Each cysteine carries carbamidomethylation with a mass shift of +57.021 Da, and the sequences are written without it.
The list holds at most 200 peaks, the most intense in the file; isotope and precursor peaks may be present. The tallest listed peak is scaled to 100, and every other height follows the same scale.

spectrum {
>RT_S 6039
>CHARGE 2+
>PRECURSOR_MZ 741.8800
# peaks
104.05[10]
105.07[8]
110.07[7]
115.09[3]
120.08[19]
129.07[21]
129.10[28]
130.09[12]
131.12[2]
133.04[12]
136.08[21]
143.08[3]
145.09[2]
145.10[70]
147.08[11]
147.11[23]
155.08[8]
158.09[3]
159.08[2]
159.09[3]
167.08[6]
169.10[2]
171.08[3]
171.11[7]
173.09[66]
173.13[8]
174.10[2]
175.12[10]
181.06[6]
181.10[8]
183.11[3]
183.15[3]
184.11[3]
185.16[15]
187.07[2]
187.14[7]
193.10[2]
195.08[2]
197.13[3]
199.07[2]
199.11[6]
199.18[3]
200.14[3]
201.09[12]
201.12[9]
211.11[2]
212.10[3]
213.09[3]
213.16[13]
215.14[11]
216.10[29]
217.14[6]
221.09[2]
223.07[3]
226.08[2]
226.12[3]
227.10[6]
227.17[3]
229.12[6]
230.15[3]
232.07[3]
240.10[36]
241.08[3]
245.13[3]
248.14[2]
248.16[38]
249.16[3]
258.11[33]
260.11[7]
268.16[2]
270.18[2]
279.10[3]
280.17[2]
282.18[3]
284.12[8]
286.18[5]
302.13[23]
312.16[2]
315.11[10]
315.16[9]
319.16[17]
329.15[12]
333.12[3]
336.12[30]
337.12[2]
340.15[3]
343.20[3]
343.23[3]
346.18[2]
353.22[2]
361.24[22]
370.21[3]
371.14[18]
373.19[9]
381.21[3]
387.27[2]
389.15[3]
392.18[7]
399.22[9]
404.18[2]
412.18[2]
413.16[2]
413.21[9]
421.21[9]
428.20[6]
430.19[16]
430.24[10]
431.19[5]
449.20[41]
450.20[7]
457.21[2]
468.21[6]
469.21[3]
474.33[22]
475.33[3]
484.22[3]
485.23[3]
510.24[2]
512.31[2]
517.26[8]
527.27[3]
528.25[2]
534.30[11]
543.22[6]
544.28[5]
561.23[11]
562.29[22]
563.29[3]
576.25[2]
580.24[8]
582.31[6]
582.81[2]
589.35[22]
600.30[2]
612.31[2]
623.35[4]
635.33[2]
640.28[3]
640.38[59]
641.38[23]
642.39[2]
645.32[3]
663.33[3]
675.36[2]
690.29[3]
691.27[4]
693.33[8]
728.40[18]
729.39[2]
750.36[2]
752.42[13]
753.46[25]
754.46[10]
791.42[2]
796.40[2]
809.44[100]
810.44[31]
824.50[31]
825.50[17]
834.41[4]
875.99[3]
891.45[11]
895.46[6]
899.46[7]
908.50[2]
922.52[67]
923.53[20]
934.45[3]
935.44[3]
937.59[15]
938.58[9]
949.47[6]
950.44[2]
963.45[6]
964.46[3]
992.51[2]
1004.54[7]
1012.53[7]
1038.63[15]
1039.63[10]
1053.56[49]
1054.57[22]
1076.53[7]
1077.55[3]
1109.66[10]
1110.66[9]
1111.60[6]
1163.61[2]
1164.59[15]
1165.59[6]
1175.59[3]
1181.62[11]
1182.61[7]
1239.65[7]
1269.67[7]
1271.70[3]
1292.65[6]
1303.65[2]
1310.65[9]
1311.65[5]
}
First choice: TAEQMLGYDLITK 0.99
Modifications: none
Molecular formula: C65H107N15O22S
Monoisotopic mass: 1481.7436 Da
Precursor mass error: +1.3 ppm
Explained intensity: 54%
Neutral mass: 1481.745 Da
Peak labels:
* 104.05 = imm M
* 129.10 = y1-H2O
* 130.09 = y1-NH3
* 136.08 = imm Y
* 145.10 = a2
* 147.11 = y1
* 155.08 = b2-H2O
* 171.11 = int. LG
* 173.09 = b2
* 174.10 = b2 isotope
* 187.14 = int. IT-CO
* 193.10 = int. GY-CO
* 197.13 = int. IT-H2O
* 199.18 = int. LI-CO
* 201.09 = int. AE
* 201.12 = int. DL-CO
* 215.14 = int. IT
* 217.14 = int. ML-CO
* 221.09 = int. GY
* 227.17 = int. LI
* 229.12 = int. DL
* 230.15 = y2-H2O
* 240.10 = int. EQ-H2O
* 245.13 = int. ML
* 248.16 = y2
* 249.16 = y2 isotope
* 258.11 = int. EQ
* 260.11 = int. QM
* 279.10 = int. YD
* 284.12 = b3-H2O
* 302.13 = b3
* 329.15 = int. AEQ
* 336.12 = int. GYD
* 337.12 = int. GYD isotope
* 343.23 = y3-H2O
* 361.24 = y3
* 371.14 = int. EQM-H2O
* 373.19 = int. QML
* 389.15 = int. EQM
* 392.18 = int. YDL
* 412.18 = b4-H2O
* 413.16 = b4-NH3
* 430.19 = b4
* 431.19 = b4 isotope
* 449.20 = int. LGYD
* 474.33 = y4
* 475.33 = y4 isotope
* 543.22 = b5-H2O
* 561.23 = b5
* 582.31 = y10-H2O++
* 582.81 = y10-H2O++ isotope
* 589.35 = y5
* 752.42 = y6
* 791.42 = y7-H2O
* 809.44 = y7
* 810.44 = y7 isotope
* 922.52 = y8
* 923.53 = y8 isotope
* 1053.56 = y9
* 1054.57 = y9 isotope
* 1163.61 = y10-H2O
* 1164.59 = y10-NH3
* 1165.59 = y10-NH3 isotope
* 1181.62 = y10
* 1292.65 = y11-H2O
Likely co-fragmented peptide: KAPENQQVVNILYPEDLVR, charge 3, m/z 742.40; its peaks: y1 175.12, b2 200.14, y3 387.27, y6 728.40, b7 796.40, b8 895.46, y8 1004.54

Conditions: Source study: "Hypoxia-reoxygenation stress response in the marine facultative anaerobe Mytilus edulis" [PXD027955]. Material from Mytilus edulis was analysed. Sample details: material: digestive gland mitochondria; extract: phosphoprotein enrichment; treatment: hypoxia-reoxygenation (10 min anoxia, 15 min reoxygenation). Enzyme used for proteolysis: trypsin. Spectra from Q Exactive.